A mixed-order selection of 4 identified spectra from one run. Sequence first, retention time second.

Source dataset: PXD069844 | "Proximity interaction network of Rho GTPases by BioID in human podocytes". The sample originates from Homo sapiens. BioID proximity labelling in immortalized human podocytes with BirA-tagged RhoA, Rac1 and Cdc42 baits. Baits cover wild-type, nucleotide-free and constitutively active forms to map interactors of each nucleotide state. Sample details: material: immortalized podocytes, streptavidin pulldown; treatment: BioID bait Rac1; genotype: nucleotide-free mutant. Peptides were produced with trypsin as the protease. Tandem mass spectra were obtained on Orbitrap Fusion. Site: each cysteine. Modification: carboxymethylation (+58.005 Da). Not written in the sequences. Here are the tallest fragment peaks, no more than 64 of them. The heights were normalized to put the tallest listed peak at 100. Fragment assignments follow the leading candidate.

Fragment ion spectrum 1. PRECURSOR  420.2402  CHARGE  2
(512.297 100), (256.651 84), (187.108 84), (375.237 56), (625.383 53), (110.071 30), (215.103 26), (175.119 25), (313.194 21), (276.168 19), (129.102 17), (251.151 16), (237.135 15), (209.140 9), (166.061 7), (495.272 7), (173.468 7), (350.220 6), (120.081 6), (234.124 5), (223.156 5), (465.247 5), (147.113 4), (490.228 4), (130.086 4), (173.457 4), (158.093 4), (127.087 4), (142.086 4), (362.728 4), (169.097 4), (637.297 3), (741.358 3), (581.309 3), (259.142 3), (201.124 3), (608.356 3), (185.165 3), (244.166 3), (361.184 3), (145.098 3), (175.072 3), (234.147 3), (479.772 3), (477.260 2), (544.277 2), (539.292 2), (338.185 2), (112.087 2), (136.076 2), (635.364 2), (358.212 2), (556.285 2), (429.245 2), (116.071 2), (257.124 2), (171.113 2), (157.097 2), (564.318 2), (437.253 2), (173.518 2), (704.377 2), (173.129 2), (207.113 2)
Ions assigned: 110.071: immonium H | 112.087: immonium R-NH3 | 158.093: y1-NH3 | 173.129: internal VT-CO | 175.119: y1 | 187.108: a2 | 201.124: internal VT | 209.140: internal HV-CO | 215.103: b2 | 223.156: internal IH-CO | 237.135: internal HV | 251.151: internal IH | 256.651: y4²⁺ | 259.142: y2-NH3 | 276.168: y2 | 313.194: y5²⁺ | 338.185: internal HVT | 350.220: internal VIH | 358.212: y3-NH3 | 362.728: y6²⁺ | 375.237: y3 | 437.253: a4 | 465.247: b4 | 495.272: y4-NH3 | 512.297: y4 | 564.318: b5 | 608.356: y5-NH3 | 625.383: y5
Hits:
  DVIHVTR [high]
Elution time: 38.4 minutes

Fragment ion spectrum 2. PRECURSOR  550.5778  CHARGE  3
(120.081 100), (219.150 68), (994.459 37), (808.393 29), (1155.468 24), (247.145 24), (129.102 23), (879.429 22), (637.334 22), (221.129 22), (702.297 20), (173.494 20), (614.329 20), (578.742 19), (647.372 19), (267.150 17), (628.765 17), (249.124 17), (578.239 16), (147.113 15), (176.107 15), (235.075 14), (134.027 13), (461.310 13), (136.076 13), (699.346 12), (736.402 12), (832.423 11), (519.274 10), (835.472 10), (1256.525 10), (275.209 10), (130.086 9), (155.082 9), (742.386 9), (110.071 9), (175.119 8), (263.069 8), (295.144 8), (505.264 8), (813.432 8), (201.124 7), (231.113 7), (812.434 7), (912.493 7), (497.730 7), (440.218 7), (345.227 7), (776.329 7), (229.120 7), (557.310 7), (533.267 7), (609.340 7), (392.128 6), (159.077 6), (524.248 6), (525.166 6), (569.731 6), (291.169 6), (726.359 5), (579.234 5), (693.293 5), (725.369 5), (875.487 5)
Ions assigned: 120.081: immonium F | 129.102: y1-H2O | 130.086: y1-NH3 | 147.113: y1 | 219.150: a2 | 221.129: internal FT-CO | 231.113: internal FT-H2O | 235.075: internal TC-CO | 247.145: b2 | 249.124: internal FT | 263.069: internal TC | 267.150: internal FF-CO | 275.209: y2 | 295.144: internal FF | 440.218: y8²⁺ | 461.310: y4 | 497.730: y9²⁺ | 525.166: internal FTCN(+0.98) | 569.731: y10-NH3²⁺ | 578.239: y10²⁺ | 578.742: y10²⁺ isotope | 628.765: y11²⁺ | 647.372: y6 | 693.293: y12-H2O²⁺ | 702.297: y12²⁺ | 808.393: y7 | 879.429: y8 | 994.459: y9 | 1155.468: y10 | 1256.525: y11
Hits:
  VFFTCN(+0.98)ACGESVKK [high]
Elution time: 81.1 minutes

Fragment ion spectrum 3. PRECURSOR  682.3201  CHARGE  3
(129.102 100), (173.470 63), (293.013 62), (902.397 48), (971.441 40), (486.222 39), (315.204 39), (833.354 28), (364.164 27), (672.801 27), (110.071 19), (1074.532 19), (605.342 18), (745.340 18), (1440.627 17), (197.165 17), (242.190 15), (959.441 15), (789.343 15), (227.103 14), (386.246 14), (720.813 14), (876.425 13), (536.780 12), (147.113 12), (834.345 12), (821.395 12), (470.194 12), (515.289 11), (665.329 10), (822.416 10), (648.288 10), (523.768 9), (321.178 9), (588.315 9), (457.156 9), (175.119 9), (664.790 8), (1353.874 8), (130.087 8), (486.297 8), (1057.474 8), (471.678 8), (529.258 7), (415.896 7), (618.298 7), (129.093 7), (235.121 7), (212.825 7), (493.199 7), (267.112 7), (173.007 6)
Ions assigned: 110.071: immonium H | 129.102: y1-H2O | 130.087: y1-NH3 | 147.113: y1 | 227.103: internal PE | 235.121: internal HP | 242.190: b2 | 267.112: internal EH | 315.204: y3 | 364.164: y7-H2O²⁺ | 386.246: y4 | 470.194: internal PEGGE | 486.222: y9²⁺ | 515.289: y5 | 529.258: b10-NH3²⁺ | 588.315: b5-NH3 | 605.342: b5 | 720.813: y14²⁺ | 745.340: y7 | 789.343: y15²⁺ | 902.397: y17²⁺ | 971.441: y9 | 1074.532: b10 | 1440.627: y14
Hits:
  KLPEHPEGGEPEDDEAPAK [high]
Elution time: 44.2 minutes

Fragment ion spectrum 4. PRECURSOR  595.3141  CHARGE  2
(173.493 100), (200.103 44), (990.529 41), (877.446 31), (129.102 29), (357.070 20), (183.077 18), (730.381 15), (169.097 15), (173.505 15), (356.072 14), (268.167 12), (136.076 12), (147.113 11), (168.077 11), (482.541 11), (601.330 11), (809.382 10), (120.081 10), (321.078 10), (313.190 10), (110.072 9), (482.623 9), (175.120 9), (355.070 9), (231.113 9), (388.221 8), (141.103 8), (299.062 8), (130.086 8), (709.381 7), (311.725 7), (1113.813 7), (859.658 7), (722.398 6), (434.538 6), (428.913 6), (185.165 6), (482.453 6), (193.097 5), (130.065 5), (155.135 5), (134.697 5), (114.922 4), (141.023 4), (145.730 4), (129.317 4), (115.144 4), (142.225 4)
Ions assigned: 120.081: immonium F | 129.102: y1-H2O | 130.086: y1-NH3 | 147.113: y1 | 183.077: b2-NH3 | 200.103: b2 | 313.190: b3 | 388.221: y4 | 601.330: y6 | 730.381: y7 | 877.446: y8 | 990.529: y9
Hits:
  AQLFENVGSPK [high]
Elution time: 73.4 minutes